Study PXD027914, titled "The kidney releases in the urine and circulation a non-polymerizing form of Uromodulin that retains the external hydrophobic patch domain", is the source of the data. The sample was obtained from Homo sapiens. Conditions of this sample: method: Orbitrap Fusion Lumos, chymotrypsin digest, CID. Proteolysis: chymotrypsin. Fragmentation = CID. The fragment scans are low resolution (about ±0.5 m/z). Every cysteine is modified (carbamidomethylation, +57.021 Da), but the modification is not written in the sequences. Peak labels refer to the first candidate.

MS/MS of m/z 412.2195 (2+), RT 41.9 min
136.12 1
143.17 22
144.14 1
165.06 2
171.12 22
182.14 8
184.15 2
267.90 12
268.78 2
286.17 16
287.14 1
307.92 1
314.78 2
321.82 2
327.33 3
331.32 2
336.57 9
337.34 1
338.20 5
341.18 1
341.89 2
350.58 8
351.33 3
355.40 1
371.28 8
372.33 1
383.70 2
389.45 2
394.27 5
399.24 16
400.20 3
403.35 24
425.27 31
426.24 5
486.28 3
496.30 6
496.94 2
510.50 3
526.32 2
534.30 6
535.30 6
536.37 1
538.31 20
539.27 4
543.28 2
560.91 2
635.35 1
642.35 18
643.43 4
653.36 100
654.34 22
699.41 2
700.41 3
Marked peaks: 143.17 -> a2, 165.06 -> y1-NH3, 171.12 -> b2, 182.14 -> y1, 286.17 -> b3, 327.33 -> y5(2+), 338.20 -> y2, 371.28 -> a4, 399.24 -> b4, 400.20 -> b4 13C, 403.35 -> prec-H2O(2+), 425.27 -> y3, 426.24 -> y3 13C, 486.28 -> b5, 538.31 -> y4, 539.27 -> y4 13C, 642.35 -> b6, 643.43 -> b6 13C, 653.36 -> y5, 654.34 -> y5 13C
Best hit: LGDLSRY - 0.75; GLVESRY - 0.20
More than one sequence is compatible with the scan.